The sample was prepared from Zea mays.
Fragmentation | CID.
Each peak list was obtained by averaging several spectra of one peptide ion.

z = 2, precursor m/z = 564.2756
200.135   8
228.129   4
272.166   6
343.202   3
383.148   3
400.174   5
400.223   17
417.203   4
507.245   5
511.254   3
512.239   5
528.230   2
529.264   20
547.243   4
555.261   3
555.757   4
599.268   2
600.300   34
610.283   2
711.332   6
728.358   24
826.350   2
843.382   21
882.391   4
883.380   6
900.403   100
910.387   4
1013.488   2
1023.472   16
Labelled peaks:
- y2 +PR, 272.166
- y3 +A, 343.202
- y4 +G, 400.223
- y5 +E, 529.264
- y6 +A, 600.300
- y7 +Q, 728.358
- y8 +D, 843.382
- y9 +G, 900.403
- y10 +L, 1013.488
- y10++, 507.245
- b2 +NL, 228.129
- b4 +GD, 400.174
- b5 +Q, 528.230
- b6 +A, 599.268
- y5-H2O, 511.254
- y5-NH3, 512.239
- y7-NH3, 711.332
- y8-NH3, 826.350
- y9-H2O, 882.391
- y9-NH3, 883.380
- b4-NH3, 383.148
- a2, 200.135
- precursor-H2O++, 555.261
- precursor-NH3++, 555.757
Call: NLGDQAEGAPR (confidence 0.99)
Molecular formula: C45H74N16O18 | Matched intensity: 91% | Bonds covered: 9 of 10